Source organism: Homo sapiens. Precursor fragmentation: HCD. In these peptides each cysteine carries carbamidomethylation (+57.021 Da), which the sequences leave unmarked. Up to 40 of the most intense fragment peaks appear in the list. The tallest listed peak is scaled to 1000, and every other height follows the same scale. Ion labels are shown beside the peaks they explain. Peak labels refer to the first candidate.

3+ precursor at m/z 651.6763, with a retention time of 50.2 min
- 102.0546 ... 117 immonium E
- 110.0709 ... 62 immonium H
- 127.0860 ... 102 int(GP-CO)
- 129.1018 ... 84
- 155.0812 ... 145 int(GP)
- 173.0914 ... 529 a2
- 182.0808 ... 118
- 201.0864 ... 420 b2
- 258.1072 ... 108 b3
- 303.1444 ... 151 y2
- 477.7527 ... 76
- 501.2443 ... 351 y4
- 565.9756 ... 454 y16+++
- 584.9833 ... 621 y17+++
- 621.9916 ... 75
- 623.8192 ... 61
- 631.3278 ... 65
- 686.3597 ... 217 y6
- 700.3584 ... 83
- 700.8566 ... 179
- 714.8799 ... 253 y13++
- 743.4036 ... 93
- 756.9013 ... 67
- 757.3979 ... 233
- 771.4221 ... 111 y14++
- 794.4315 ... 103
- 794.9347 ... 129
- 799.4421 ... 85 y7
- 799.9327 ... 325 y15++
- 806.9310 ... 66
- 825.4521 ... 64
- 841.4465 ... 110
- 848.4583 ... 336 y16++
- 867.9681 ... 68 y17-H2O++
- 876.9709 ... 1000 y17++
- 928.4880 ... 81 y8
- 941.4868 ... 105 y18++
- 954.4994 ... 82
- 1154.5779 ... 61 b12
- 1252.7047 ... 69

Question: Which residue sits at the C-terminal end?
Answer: Phenylalanine, symbol F.

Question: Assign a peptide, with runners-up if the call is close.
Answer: AEGPGLSRTGVELGKPTHF
Confidence: 99%